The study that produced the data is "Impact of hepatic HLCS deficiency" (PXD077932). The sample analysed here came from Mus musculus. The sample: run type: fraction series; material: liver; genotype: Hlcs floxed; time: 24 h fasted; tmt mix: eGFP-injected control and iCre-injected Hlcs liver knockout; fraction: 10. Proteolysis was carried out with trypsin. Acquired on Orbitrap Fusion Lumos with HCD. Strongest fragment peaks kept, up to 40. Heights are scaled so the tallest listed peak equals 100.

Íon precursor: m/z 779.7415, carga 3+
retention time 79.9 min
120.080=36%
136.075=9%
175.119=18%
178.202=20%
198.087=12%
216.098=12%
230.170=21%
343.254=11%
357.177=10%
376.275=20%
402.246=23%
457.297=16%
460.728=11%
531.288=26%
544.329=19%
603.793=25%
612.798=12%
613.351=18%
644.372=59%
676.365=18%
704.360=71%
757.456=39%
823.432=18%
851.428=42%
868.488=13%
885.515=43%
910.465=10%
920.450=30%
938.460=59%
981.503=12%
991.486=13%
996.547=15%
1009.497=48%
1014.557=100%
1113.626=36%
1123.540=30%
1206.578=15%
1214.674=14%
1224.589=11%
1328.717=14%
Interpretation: [TMT6plex]-INSC[Carbamidomethyl]FSANTVEQIIENLR (prob. 0.99)
Modified residues: a TMT 6/10/11-plex tag on the N-terminus and carbamidomethylation on C4; Elemental formula: C97[13C]4H166N27[15N]O33S; Precursor error: +1.3 ppm; Explained intensity: 89%; Bonds covered: 16 of 17; Protein match: 3-hydroxyisobutyryl-CoA hydrolase, mitochondrial (Hibch, Q8QZS1); Species: Mus musculus
Annotation: 1014.557 y8 | 704.360 b4 | 644.372 y5 | 938.460 b6 | 1009.497 b7 | 885.515 y7 | 851.428 b5 | 757.456 y6 | 1113.626 y9 | 120.080 F immonium | 920.450 b6-H2O | 1123.540 b8 | 531.288 y4 | 402.246 y3 | 230.170 intact tag | 544.329 b3 | 823.432 a5 | 676.365 a4 | 175.119 y1 | 457.297 b2 | 1206.578 b9-H2O | 996.547 y8-H2O | 1328.717 y11 | 1214.674 y10 | 868.488 y7-NH3 | 991.486 b7-H2O | 198.087 internal-NT-H2O | 981.503 a7 | 216.098 internal-NT | 1224.589 b9 | 343.254 b1 | 357.177 internal-VEQ | 910.465 a6